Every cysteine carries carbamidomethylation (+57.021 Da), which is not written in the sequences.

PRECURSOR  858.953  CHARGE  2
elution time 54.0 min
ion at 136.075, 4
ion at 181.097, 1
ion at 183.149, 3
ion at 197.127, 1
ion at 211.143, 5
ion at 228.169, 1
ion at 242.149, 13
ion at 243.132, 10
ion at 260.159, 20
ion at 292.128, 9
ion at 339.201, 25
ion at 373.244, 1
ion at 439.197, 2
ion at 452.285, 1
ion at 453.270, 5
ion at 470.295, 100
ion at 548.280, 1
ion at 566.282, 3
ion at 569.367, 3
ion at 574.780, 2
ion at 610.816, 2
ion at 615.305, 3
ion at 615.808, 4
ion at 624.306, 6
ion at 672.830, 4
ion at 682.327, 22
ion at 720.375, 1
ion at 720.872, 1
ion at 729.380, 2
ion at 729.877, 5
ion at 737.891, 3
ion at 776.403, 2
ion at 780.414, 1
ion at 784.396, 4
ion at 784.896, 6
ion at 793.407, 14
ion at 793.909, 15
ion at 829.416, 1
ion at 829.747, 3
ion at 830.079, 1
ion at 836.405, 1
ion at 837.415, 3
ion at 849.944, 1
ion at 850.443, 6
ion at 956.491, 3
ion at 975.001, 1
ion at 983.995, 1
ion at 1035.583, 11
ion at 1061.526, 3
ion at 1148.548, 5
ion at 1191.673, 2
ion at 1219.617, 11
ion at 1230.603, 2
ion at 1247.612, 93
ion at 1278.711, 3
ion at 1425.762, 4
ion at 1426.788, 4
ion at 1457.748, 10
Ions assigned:
470.295 → y4
1247.612 → b11
339.201 → internal PLQ
682.327 → b5
260.159 → y2
793.909 → b14(2+) M+1
793.407 → b14(2+)
242.149 → y2-H2O
1219.617 → a11
1035.583 → y10
243.132 → y2-NH3
1457.748 → b13
292.128 → b2
624.306 → b11(2+)
784.896 → b14-NH3(2+)
850.443 → parent-NH3(2+)
453.270 → y4-NH3
211.143 → internal PL
1148.548 → b10
615.808 → b11-NH3(2+)
784.396 → b14-H2O(2+)
672.830 → b12(2+)
1425.762 → y13
136.075 → imm Y
615.305 → b11-H2O(2+)
569.367 → y5
1061.526 → b9
183.149 → internal PL-CO
1278.711 → y12
1230.603 → b11-NH3
439.197 → b3
574.780 → b10(2+)
1191.673 → y11
729.380 → b13(2+)
373.244 → y3
720.872 → b13-NH3(2+)
849.944 → parent-H2O(2+)
452.285 → y4-H2O
836.405 → b7
197.127 → internal VP
720.375 → b13-H2O(2+)
Potential peptides:
1) YQFSRPGPQSVPLQL [99%]
Mods: none
Monoisotopic mass: 1715.8995 Da
Bond coverage: 11 of 14
Source protein: F-BAR domain only protein 1 (FCHO1, O14526)
Residues: 741-755
Observed mass: 1715.891 Da
Order not shown by the fragments: Y1-Q2, P6-G7, P8-Q9

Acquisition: The sample was taken from Homo sapiens. Fragmentation | HCD.